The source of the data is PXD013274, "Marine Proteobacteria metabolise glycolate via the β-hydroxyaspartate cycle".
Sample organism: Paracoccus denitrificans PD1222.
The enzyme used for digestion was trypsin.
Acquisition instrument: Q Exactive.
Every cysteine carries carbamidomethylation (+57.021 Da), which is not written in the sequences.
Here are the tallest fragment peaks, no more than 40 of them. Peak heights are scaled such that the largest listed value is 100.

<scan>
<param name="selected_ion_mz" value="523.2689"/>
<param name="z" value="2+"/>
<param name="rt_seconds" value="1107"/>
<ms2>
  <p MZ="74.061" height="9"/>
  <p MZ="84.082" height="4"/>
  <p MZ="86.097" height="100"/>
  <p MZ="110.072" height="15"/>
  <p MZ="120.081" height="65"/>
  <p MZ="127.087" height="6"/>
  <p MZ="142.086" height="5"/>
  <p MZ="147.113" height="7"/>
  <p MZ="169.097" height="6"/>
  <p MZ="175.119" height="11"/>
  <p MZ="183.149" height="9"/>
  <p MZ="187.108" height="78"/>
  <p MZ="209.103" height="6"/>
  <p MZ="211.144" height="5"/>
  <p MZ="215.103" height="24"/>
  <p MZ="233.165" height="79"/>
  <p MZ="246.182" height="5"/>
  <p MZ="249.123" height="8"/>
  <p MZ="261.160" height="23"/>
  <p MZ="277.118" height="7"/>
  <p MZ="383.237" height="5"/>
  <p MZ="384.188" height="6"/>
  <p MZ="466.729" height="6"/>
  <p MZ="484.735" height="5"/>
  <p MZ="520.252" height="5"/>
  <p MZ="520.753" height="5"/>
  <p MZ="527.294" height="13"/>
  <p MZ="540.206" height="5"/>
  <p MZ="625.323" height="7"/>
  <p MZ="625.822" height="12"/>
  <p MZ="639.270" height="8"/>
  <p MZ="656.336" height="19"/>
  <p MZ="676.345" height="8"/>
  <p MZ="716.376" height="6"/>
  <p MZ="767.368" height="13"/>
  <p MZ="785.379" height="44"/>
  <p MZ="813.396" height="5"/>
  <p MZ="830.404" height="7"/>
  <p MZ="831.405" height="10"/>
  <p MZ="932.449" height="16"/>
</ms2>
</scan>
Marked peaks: 147.113 = y1, 246.182 = y2, 383.237 = y3, 527.294 = y5, 656.336 = y6, 785.379 = y7, 932.449 = y8, 466.729 = y8^2, 261.160 = b2, 767.368 = y7-18, 384.188 = y7-18^2, 233.165 = a2, 249.123 = FE-28 internal, 277.118 = FE internal, 84.082 = Imm-K-17, 86.097 = Imm-L/I, 110.072 = Imm-H, 120.081 = Imm-F
Peptide call: LFEEGSHVK (99%)
Modified residues: none
Molecular formula: C47H72N12O15
Calculated monoisotopic mass: 1044.5240 Da
Precursor mass error: -0.7 ppm
Share of listed intensity explained: 65%
From protein: Efflux transporter, RND family, MFP subunit (Pden_1780, A1B2Y3)
Residues: 78-86
Species: Paracoccus denitrificans
Neutral mass: 1044.523 Da